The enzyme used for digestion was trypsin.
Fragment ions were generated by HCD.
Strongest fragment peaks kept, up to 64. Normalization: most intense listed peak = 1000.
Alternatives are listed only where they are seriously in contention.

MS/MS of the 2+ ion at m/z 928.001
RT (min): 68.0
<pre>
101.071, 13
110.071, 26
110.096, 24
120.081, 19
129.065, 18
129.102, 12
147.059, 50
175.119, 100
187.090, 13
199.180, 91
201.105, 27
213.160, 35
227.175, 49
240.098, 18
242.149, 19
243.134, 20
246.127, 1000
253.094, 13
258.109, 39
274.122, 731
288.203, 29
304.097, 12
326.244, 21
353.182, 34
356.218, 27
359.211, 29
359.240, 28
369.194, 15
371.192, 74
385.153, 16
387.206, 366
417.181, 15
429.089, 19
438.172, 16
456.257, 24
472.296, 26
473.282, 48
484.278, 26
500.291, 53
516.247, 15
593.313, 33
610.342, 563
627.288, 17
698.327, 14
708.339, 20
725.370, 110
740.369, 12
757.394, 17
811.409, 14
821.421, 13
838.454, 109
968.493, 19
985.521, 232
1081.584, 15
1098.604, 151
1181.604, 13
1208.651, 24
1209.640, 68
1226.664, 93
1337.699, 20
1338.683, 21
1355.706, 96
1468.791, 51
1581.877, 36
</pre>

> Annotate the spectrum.
175.119 -> y1 +R, 288.203 -> y2 +L, 359.240 -> y3 +A, 473.282 -> y4 +N, 610.342 -> y5 +H, 725.370 -> y6 +D, 838.454 -> y7 +L, 985.521 -> y8 +F, 1098.604 -> y9 +L, 1226.664 -> y10 +Q, 1355.706 -> y11 +E, 1468.791 -> y12 +L, 1581.877 -> y13 +L, 274.122 -> b2 +[+43.0058]-MV, 387.206 -> b3 +L, 500.291 -> b4 +L, 757.394 -> b6 +EQ, 456.257 -> y4-NH3, 593.313 -> y5-NH3, 708.339 -> y6-NH3, 821.421 -> y7-NH3, 968.493 -> y8-NH3, 1081.584 -> y9-NH3, 1208.651 -> y10-H2O, 1209.640 -> y10-NH3, 1337.699 -> y11-H2O, 1338.683 -> y11-NH3, 369.194 -> b3-H2O, 740.369 -> b6-NH3, 147.059 -> a1, 246.127 -> a2, 359.211 -> a3, 472.296 -> a4, 199.180 -> internal-LL-CO, 213.160 -> internal-VL, 227.175 -> internal-LL, 240.098 -> internal-EQ-H2O, 242.149 -> internal-QL, 243.134 -> internal-LE, 253.094 -> internal-DH, 258.109 -> internal-EQ, 326.244 -> internal-VLL, 353.182 -> internal-LEQ-H2O, 356.218 -> internal-LLE, 371.192 -> internal-LEQ, 438.172 -> internal-DHNA, 484.278 -> internal-LLEQ, 101.071 -> imm Q, 110.071 -> imm H, 120.081 -> imm F

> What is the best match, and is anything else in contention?
#1 [+43.0058]-MVLLEQLFLDHNALR: 99%

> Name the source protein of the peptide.
Platelet glycoprotein V (GP5, P40197), residues 121 to 135.

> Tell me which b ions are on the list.
b2, b3, b4 and b6.